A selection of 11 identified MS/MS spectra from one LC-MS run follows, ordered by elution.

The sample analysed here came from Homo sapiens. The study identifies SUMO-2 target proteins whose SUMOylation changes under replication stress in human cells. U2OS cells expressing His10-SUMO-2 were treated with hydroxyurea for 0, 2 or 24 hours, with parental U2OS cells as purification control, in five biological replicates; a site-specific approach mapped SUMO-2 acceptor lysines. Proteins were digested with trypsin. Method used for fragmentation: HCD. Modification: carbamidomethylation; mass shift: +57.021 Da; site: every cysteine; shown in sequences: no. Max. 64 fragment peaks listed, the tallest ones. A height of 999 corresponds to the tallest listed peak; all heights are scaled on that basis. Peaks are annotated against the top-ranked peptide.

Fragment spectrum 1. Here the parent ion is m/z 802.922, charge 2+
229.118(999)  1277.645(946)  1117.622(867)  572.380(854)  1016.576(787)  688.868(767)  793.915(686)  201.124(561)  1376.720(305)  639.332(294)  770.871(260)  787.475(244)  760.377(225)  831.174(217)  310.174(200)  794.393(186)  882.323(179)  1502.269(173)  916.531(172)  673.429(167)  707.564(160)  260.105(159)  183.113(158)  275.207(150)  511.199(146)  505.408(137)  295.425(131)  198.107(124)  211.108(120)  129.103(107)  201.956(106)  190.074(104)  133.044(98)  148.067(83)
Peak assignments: 129.103 is y1-18, 133.044 is imm. C(cam), 201.124 is a2, 211.108 is b2-18, 229.118 is b2, 260.105 is VC internal, 275.207 is y2, 310.174 is b3-18, 572.380 is y5, 639.332 is y11^2+, 673.429 is y6, 688.868 is y12^2+, 787.475 is y7, 793.915 is precursor-18^2+, 794.393 is precursor-17^2+, 1016.576 is y9, 1117.622 is y10, 1277.645 is y11, 1376.720 is y12
Peptide call: EVVCTTQNTPTVKK (very high)
Chemical formula: C67H117N19O24S
Backbone bonds with an ion: 8 of 13
Order not fixed by the main ion series: E1-V2, T6-Q7, P10-V12

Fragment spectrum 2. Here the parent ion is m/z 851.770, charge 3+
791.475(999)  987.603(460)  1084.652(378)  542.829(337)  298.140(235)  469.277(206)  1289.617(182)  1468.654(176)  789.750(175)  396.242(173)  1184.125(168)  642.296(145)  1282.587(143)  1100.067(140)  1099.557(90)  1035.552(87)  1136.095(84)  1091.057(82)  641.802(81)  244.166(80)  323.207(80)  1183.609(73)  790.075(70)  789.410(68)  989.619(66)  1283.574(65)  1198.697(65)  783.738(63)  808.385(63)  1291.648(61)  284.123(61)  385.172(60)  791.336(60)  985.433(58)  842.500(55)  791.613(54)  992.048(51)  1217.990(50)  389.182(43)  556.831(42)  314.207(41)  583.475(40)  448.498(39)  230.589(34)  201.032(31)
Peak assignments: 244.166 is y2, 284.123 is b3, 298.140 is PAE internal, 323.207 is PPK internal, 385.172 is PAES internal, 396.242 is y7^2+, 469.277 is y4, 542.829 is y10^2+, 789.410 is y22^3+, 789.750 is y22^3+ isotope, 791.475 is y7, 987.603 is y9, 1084.652 is y10, 1099.557 is y20^2+, 1100.067 is y20^2+ isotope, 1183.609 is y22^2+, 1198.697 is y11, 1468.654 is b14
Peptide call: DAPAESVAYHAQNNPPVPPKPQPK as its M+1 isotope (high)
Chemical formula: C114H174N32O35
Backbone bonds with an ion: 9 of 23
Order not fixed by the main ion series: D1-A2, E5-N13, P16-V17, P18-K20, P21-Q22, P23-K24

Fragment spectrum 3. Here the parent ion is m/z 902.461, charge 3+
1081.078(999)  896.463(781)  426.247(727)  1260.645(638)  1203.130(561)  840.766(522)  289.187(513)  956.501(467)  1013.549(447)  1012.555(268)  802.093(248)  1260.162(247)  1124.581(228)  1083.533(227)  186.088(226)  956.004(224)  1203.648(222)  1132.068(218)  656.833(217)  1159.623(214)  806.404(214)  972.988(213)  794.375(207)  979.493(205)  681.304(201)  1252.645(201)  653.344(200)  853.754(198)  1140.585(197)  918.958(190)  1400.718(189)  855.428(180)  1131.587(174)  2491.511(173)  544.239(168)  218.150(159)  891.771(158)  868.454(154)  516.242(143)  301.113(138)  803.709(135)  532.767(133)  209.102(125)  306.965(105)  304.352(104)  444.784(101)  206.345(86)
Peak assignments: 186.088 is b2, 209.102 is HA internal, 218.150 is y2, 289.187 is y3, 301.113 is b3, 426.247 is y4, 516.242 is a6, 532.767 is b10^2+, 544.239 is b6, 653.344 is b12^2+, 681.304 is b7, 794.375 is b8, 802.093 is y21^3+, 868.454 is y8, 896.463 is precursor-17^3+, 918.958 is b16^2+, 956.004 is y16^2+, 956.501 is y16^2+ isotope, 979.493 is y9-17, 1012.555 is y17^2+, 1081.078 is y18^2+, 1083.533 is b19^2+, 1124.581 is y10, 1252.645 is y11, 1260.162 is y22^2+
Peptide call: NADSGVHLNRLQFQQQQNSIHAAK as its M+1 isotope (high)
Chemical formula: C114H182N40O37
Backbone bonds with an ion: 14 of 23
Order not fixed by the main ion series: N1-A2, S4-V6, N9-R10, L11-Q12, Q17-S19, A23-K24

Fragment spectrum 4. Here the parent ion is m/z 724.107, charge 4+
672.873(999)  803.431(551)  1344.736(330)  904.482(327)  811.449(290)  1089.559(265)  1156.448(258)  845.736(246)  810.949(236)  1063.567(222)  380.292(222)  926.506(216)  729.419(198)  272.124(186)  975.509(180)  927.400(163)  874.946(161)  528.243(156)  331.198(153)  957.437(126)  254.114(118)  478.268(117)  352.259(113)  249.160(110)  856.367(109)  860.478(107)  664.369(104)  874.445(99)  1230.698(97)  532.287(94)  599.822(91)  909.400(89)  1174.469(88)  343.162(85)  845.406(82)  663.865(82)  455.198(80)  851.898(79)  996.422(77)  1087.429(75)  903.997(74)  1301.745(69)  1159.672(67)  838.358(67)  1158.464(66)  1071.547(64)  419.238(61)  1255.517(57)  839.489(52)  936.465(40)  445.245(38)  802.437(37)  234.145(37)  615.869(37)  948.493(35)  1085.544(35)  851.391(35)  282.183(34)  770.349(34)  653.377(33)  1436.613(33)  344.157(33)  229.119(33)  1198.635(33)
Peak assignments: 254.114 is b2-18, 272.124 is b2, 282.183 is IPA internal, 419.238 is PALH internal, 445.245 is YIPA internal, 455.198 is b8-18^2+, 532.287 is y9^2+, 653.377 is y5, 663.865 is y12-18^2+, 664.369 is y12-17^2+, 672.873 is y12^2+, 729.419 is y13^2+, 802.437 is y14-17^2+, 810.949 is y14^2+, 811.449 is y14^2+ isotope, 838.358 is b7-18, 839.489 is y7, 856.367 is b7, 860.478 is y15^2+, 903.997 is y16^2+, 909.400 is b8-18, 926.506 is y8, 927.400 is b8, 975.509 is y17-17^2+, 1063.567 is y9, 1087.429 is b9, 1156.448 is b10-18, 1174.469 is b10, 1255.517 is b11-18, 1344.736 is y12, 1436.613 is b12
Peptide call: (carb)-VETVHCSACSVYIPALHSSVQQHLK (very high)
Chemical formula: C124H197N37O39S2
Backbone bonds with an ion: 12 of 24
Order not fixed by the main ion series: V1-E2, T3-S7, P14-L16, S19-V20, Q21-K25

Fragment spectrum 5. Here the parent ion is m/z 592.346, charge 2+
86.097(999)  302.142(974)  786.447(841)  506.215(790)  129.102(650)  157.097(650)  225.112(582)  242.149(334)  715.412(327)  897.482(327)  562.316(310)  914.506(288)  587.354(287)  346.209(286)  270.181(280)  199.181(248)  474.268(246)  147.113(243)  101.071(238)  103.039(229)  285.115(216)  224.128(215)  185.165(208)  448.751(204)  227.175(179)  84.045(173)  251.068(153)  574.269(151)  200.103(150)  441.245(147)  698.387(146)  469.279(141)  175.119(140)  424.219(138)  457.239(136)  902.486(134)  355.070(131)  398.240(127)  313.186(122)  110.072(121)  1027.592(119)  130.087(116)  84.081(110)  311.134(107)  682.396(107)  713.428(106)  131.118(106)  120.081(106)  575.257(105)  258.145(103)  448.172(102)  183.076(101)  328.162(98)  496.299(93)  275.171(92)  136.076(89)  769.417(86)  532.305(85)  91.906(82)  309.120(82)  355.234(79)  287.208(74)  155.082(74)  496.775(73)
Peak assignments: 84.045 is imm. Q-17, 84.081 is imm. K-17, 86.097 is imm. L/I, 101.071 is imm. Q, 129.102 is a1, 130.087 is y1-17, 147.113 is y1, 157.097 is b1, 200.103 is QA internal, 242.149 is LQ internal, 258.145 is y2-17, 270.181 is b2, 275.171 is y2, 313.186 is LQA internal, 328.162 is QAQ internal, 346.209 is y3, 398.240 is b3, 441.245 is LQAQ internal, 457.239 is y4-17, 469.279 is b4, 474.268 is y4, 587.354 is y5, 698.387 is y6-17, 715.412 is y6, 769.417 is y7-17, 786.447 is y7, 897.482 is y8-17, 914.506 is y8, 1027.592 is y9
Peptide call: (carb)-LLQAQLQAQK (very high)
Chemical formula: C51H90N16O16
Backbone bonds with an ion: 9 of 9
Order not fixed by the main ion series: none

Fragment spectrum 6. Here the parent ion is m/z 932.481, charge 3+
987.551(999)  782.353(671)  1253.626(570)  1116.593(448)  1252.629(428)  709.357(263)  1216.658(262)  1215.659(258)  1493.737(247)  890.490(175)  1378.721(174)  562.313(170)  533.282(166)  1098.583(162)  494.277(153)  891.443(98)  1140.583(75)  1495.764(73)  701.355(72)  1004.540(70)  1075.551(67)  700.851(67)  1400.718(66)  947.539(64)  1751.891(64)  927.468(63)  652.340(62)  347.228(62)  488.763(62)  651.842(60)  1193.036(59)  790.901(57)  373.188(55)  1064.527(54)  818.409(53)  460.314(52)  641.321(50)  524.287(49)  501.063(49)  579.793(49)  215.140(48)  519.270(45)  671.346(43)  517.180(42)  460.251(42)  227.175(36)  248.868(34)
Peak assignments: 215.140 is TI internal, 347.228 is y3, 460.314 is y4, 494.277 is y9^2+, 533.282 is b4, 641.321 is PSQNTI internal, 651.842 is b11^2+, 652.340 is b11^2+ isotope, 700.851 is b12-17^2+, 701.355 is b12-17^2+ isotope, 709.357 is b12^2+, 890.490 is y8, 987.551 is y9, 1075.551 is b9, 1098.583 is y10-18, 1116.593 is y10, 1215.659 is y11, 1216.658 is y11 isotope, 1378.721 is y12, 1493.737 is y13
Peptide call: (carb)-RGIYKDDIAQVDYVEPSQNTISLK (high)
Chemical formula: C122H195N33O42
Backbone bonds with an ion: 10 of 23
Order not fixed by the main ion series: R1-Y4, K5-A9, Q10-V11, S17-T20, S22-K24

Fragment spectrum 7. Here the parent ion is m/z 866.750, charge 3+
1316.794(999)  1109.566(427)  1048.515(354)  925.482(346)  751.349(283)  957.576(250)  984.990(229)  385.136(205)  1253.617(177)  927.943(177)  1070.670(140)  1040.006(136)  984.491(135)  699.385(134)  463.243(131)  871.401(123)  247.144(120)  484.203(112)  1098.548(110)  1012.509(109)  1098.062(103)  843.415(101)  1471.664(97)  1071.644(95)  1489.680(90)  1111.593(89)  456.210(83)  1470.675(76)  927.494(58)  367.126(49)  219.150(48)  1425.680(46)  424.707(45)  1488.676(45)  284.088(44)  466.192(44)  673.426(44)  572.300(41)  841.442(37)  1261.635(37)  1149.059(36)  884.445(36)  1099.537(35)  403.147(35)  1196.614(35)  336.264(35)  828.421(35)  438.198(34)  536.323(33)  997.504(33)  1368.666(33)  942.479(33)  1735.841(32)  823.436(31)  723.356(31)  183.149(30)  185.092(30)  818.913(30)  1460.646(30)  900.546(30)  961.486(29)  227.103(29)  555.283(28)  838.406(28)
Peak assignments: 185.092 is SP internal, 227.103 is PE internal, 284.088 is b3-18, 385.136 is b4-18, 403.147 is b4, 463.243 is y7^2+, 484.203 is b5-18, 536.323 is y4, 555.283 is y9^2+, 699.385 is y5, 828.421 is y6, 871.401 is y15^2+, 925.482 is y7, 927.943 is y16^2+, 984.491 is y17^2+, 984.990 is y17^2+ isotope, 1012.509 is y8, 1040.006 is y18-17^2+, 1048.515 is y18^2+, 1098.062 is y19^2+, 1109.566 is y9, 1196.614 is y10, 1253.617 is y11, 1368.666 is y12, 1425.680 is y13, 1470.675 is b14-18, 1471.664 is b14-17, 1488.676 is b14, 1489.680 is b14 isotope
Peptide call: EGDTVQLLCRGDGSPSPEYTLFR as its M+1 isotope (high)
Chemical formula: C111H173N31O39S
Backbone bonds with an ion: 15 of 22
Order not fixed by the main ion series: E1-T4, C9-R10, T20-R23

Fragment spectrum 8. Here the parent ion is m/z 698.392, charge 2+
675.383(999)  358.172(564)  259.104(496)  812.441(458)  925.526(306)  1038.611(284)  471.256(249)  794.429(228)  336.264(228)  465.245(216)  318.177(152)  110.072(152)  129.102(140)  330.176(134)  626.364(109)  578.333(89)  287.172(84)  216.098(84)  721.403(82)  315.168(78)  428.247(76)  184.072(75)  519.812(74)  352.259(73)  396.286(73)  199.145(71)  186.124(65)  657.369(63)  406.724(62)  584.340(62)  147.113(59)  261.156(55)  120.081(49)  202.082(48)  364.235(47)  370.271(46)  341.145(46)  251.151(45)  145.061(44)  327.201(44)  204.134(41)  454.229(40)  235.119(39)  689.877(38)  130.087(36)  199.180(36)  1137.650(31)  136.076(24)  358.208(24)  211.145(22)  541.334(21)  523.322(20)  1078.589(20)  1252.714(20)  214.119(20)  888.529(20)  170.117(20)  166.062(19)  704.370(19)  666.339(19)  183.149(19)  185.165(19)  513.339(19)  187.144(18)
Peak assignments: 110.072 is imm. H, 120.081 is imm. F, 129.102 is y1-18, 130.087 is y1-17, 145.061 is b1, 147.113 is y1, 183.149 is PI-28 internal, 184.072 is b2-18, 186.124 is y2-18, 202.082 is b2, 204.134 is y2, 211.145 is PI internal, 214.119 is GGV internal, 235.119 is HP internal, 251.151 is LH internal, 259.104 is b3, 261.156 is y3, 318.177 is y4, 327.201 is GGVL internal, 330.176 is a4, 358.172 is b4, 364.235 is LLH internal, 406.724 is y8^2+, 465.245 is y5, 471.256 is b5, 519.812 is y10^2+, 578.333 is y6, 584.340 is b6, 626.364 is y13^2+, 675.383 is y7, 689.877 is precursor-17^2+, 721.403 is b7, 812.441 is y8, 925.526 is y9, 1038.611 is y10
Peptide call: (carb)-TGGVLLHPIFGGGK (very high)
Chemical formula: C64H102N18O17
Backbone bonds with an ion: 13 of 13
Order not fixed by the main ion series: none

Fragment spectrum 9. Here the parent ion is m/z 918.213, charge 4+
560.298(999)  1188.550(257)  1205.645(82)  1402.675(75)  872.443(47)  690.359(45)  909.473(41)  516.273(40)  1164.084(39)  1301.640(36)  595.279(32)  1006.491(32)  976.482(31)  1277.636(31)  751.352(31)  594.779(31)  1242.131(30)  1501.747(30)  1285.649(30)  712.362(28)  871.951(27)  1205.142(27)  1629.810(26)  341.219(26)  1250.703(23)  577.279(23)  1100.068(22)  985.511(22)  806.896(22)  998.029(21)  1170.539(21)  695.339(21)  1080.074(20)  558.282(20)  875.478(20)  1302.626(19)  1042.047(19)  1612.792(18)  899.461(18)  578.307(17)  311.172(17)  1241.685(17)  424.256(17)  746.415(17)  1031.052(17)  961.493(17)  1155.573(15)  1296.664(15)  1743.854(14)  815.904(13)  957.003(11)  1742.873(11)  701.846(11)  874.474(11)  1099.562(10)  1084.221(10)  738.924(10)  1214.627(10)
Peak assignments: 311.172 is PNV internal, 341.219 is LNI internal, 594.779 is y10^2+, 595.279 is b6-18, 695.339 is b7-17, 701.846 is y12^2+, 712.362 is b7, 746.415 is y6, 806.896 is y14-17^2+, 871.951 is y15^2+, 976.482 is y8, 985.511 is y17^2+, 1042.047 is y18^2+, 1099.562 is y19^2+, 1100.068 is y19^2+ isotope, 1155.573 is y20-17^2+, 1164.084 is y20^2+, 1170.539 is y10-18, 1188.550 is y10, 1242.131 is y22^2+, 1285.649 is y23^2+, 1301.640 is y11, 1402.675 is y12, 1501.747 is y13, 1612.792 is y14-17, 1629.810 is y14, 1742.873 is y15
Peptide call: INSSPNVNTTASGVEDLNIIQVTIPDDDNERLSK as its M+1 isotope (high)
Chemical formula: C153H254N44O60
Backbone bonds with an ion: 15 of 33
Order not fixed by the main ion series: I1-V7, N8-A11, G13-V14, N18-I19, P25-D26, N29-K34

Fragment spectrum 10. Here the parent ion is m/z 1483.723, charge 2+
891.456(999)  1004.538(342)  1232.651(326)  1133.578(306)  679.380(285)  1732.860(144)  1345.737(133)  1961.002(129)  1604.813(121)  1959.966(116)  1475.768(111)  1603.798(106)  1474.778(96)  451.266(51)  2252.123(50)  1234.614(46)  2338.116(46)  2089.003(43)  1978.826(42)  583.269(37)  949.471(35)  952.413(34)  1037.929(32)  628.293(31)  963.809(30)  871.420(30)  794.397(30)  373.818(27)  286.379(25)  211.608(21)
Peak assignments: 451.266 is y3, 628.293 is b6, 679.380 is y5, 794.397 is y6, 891.456 is y7, 1004.538 is y8, 1133.578 is y9, 1232.651 is y10, 1345.737 is y11, 1474.778 is y12, 1732.860 is y14, 1959.966 is y16, 2338.116 is y19
Peptide call: GVENDLSYQNIEEEIVELPDLDYLR as its M+1 isotope (high)
Chemical formula: C130H201N31O48
Backbone bonds with an ion: 12 of 24
Order not fixed by the main ion series: G1-L6, S7-Q9, N10-I11, L21-D22, Y23-R25

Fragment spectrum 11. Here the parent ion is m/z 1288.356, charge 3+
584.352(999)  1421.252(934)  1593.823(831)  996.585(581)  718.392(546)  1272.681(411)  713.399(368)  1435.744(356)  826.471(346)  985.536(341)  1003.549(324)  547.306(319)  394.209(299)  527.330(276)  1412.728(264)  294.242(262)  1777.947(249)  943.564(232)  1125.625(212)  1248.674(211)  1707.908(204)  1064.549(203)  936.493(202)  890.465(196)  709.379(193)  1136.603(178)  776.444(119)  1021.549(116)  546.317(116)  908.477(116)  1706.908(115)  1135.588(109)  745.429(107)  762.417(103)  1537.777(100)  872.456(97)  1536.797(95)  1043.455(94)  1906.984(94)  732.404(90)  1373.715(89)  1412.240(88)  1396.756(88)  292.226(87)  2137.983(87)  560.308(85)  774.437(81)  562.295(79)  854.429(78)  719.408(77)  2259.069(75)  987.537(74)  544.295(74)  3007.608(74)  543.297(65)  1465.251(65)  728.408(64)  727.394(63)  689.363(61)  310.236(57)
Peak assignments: 394.209 is PPAQ internal, 527.330 is y5, 562.295 is PPAQPA internal, 584.352 is y6, 689.363 is b6-17, 709.379 is y13-18^2+, 713.399 is y7, 718.392 is y13^2+, 826.471 is y8, 890.465 is b8-18, 908.477 is b8, 996.585 is y10, 1003.549 is b9-18, 1021.549 is b9, 1125.625 is y11, 1272.681 is y12, 1396.756 is b13-18, 1412.240 is y27-18^2+, 1412.728 is y27-17^2+, 1421.252 is y27^2+, 1435.744 is y13, 1536.797 is y14, 1593.823 is y15, 1706.908 is y16, 1707.908 is y16 isotope, 1777.947 is y17
Peptide call: YLSLQTTTLPPAQPAFNLQALGTYFEGLLEGPALAR as its M+1 isotope (high)
Chemical formula: C179H277N43O52
Backbone bonds with an ion: 14 of 35
Order not fixed by the main ion series: Y1-T8, P10-Q19, G27-L28, P32-R36